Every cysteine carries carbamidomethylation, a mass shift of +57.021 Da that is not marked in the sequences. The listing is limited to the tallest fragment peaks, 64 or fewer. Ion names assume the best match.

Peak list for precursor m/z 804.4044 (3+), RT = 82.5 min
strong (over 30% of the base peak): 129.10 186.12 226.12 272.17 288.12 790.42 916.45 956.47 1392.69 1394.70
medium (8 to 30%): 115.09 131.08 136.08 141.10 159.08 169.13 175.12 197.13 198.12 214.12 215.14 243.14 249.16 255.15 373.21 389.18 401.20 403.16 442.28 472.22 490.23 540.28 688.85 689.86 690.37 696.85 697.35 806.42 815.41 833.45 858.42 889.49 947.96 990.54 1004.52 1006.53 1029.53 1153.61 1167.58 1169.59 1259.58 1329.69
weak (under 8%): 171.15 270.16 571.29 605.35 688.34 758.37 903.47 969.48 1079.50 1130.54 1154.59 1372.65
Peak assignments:
833.45: y7
1130.54: y9 +CH
1259.58: y10 +E
858.42: y14^2+
956.47: y16^2+ +PV
159.08: b2 +SA
288.12: b3 +E
401.20: b4 +I
129.10: y1-H2O
947.96: y16-NH3^2+
131.08: a2
373.21: a4
136.08: immonium Y
Suggested sequence: SAEIVPVTNQIECHPYLNQAK, probability 0.90
Modified residues: only the fixed ones | Theoretical neutral mass: 2410.1951 Da | Precursor error: -1.5 ppm | Matched intensity: 24% | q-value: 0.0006 | From protein: NADP-dependent oxidoreductase domain-containing protein (GEV33_012277, A0A8J6H9C6) | Location: 179-199 | Species: Tenebrio molitor | Neutral mass: 2410.191 Da | Stretches of unproven order: S1-A2, P6-V7, T8-I11, C13-H14, P15-K21

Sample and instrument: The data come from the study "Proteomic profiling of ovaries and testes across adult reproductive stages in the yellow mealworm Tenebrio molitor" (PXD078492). Biological source: Tenebrio molitor. Conditions of this sample: material: ovary; time: 1 days post-eclosion. The proteins underwent trypsin digestion. The mass spectrometer used was Q Exactive HF, with HCD as the fragmentation method.